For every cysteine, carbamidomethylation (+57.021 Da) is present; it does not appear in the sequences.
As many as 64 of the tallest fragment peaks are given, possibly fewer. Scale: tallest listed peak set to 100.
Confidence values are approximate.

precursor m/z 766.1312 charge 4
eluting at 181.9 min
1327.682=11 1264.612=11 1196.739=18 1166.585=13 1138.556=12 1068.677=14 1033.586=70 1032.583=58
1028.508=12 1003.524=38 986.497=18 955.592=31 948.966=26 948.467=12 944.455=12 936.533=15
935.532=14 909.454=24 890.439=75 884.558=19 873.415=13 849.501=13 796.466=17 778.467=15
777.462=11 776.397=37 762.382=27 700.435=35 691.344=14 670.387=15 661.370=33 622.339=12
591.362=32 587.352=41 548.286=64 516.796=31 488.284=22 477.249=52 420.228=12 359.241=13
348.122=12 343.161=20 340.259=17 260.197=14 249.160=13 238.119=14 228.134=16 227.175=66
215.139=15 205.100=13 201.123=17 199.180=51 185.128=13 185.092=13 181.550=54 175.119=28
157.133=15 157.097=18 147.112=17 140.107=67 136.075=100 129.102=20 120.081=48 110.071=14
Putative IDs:
1) LLLATMESMN[Deamidated]GGKLYSNAYLNDLAGCIK	75%
2) LLLATMESMNGGKLYSN[Deamidated]AYLNDLAGCIK	10%
Too few site-determining ions to place the modification firmly.
From protein: Aldehyde dehydrogenase 1A1 (ALDH1A1, P00352); Residues: 101-128
Explained peaks, assuming the first:
1327.682=11(unassigned) 1264.612=11(unassigned) 1196.739=18(unassigned) 1166.585=13(y10) 1138.556=12(unassigned) 1068.677=14(unassigned) 1033.586=70(unassigned) 1032.583=58(unassigned)
1028.508=12(unassigned) 1003.524=38(y9) 986.497=18(y9-NH3) 955.592=31(unassigned) 948.966=26(b18++ M+1) 948.467=12(b18++) 944.455=12(unassigned) 936.533=15(unassigned)
935.532=14(unassigned) 909.454=24(unassigned) 890.439=75(y8) 884.558=19(unassigned) 873.415=13(y8-NH3) 849.501=13(unassigned) 796.466=17(unassigned) 778.467=15(unassigned)
777.462=11(unassigned) 776.397=37(y7) 762.382=27(unassigned) 700.435=35(unassigned) 691.344=14(y19+++) 670.387=15(unassigned) 661.370=33(y6) 622.339=12(unassigned)
591.362=32(unassigned) 587.352=41(unassigned) 548.286=64(y5) 516.796=31(unassigned) 488.284=22(unassigned) 477.249=52(y4) 420.228=12(y3) 359.241=13(unassigned)
348.122=12(int. MES) 343.161=20(int. LND) 340.259=17(b3) 260.197=14(y2) 249.160=13(unassigned) 238.119=14(unassigned) 228.134=16(unassigned) 227.175=66(b2)
215.139=15(unassigned) 205.100=13(unassigned) 201.123=17(unassigned) 199.180=51(a2) 185.128=13(unassigned) 185.092=13(unassigned) 181.550=54(unassigned) 175.119=28(unassigned)
157.133=15(unassigned) 157.097=18(unassigned) 147.112=17(y1) 140.107=67(unassigned) 136.075=100(immonium Y) 129.102=20(y1-H2O) 120.081=48(unassigned) 110.071=14(unassigned)

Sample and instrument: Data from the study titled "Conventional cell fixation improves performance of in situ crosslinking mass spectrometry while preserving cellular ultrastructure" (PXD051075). The study covers Escherichia coli and Homo sapiens. Sample details: strain: A549; material: cells; treatment: no fixation; dose: 1 mM labeling reagent; time: 30 min labeling; medium: Ham's F-12K with 10% FBS. Peptides were produced with trypsin as the protease. The fragmentation method was HCD, and the measurements were made on Orbitrap Eclipse.